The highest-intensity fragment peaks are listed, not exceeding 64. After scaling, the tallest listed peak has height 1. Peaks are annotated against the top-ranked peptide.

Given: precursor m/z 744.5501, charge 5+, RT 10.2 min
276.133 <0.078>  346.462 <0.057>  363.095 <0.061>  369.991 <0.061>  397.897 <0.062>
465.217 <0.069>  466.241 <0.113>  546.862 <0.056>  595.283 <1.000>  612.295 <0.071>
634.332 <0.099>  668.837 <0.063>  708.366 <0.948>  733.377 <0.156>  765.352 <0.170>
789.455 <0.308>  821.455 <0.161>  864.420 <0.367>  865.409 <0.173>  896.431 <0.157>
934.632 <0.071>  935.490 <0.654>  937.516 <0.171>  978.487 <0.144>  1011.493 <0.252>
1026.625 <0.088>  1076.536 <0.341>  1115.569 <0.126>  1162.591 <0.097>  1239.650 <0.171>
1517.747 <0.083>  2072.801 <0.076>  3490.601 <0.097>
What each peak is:
466.241: y3
595.283: y4
708.366: y5
821.455: y6
935.490: y7
765.352: b7
864.420: b8
1011.493: b9
276.133: int(FQ)
Top hit: IGVHDNEVFQTLYYEAMM[Oxidation]TGQNPENLIEQYR (low); IGVHDNEVFQTLYYEAM[Oxidation]MTGQNPENLIEQYR (low)

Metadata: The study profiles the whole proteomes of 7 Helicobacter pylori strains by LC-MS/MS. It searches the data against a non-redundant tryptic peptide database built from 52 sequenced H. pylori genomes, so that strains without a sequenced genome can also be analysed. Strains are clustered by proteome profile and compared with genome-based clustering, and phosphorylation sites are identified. Sample details: organism: Helicobacter pylori. Proteolytic enzyme: trypsin.